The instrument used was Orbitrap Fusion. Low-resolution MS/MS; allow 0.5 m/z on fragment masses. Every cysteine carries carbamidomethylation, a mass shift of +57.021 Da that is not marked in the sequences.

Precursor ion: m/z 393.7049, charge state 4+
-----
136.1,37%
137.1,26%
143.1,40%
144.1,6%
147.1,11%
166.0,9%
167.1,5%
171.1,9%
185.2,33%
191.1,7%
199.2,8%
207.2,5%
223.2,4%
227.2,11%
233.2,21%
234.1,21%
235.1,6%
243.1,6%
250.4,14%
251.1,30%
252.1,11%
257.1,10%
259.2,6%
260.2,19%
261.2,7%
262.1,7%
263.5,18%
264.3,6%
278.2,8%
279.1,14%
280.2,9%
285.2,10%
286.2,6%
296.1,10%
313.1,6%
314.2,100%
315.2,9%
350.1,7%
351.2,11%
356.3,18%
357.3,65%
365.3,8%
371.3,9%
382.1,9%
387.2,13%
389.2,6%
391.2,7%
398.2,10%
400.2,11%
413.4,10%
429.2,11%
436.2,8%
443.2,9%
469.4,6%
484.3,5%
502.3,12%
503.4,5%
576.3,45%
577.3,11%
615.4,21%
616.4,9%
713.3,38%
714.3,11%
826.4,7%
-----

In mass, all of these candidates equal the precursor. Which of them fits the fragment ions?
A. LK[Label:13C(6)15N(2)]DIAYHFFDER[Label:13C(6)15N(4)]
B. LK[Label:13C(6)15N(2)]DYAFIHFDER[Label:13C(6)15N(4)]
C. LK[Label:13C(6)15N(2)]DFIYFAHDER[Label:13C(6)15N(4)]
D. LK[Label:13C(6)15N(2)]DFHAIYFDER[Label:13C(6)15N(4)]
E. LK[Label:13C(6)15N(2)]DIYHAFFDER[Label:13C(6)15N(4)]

B

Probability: 99%
Annotation:
185.2 → y1
314.2 → y2
429.2 → y3
576.3 → y4
713.3 → y5
357.3 → y5 2+
826.4 → y6
365.3 → b3
296.1 → y2-H2O
233.2 → b2-NH3
136.1 → immonium Y
577.3 → y4 isotope
714.3 → y5 isotope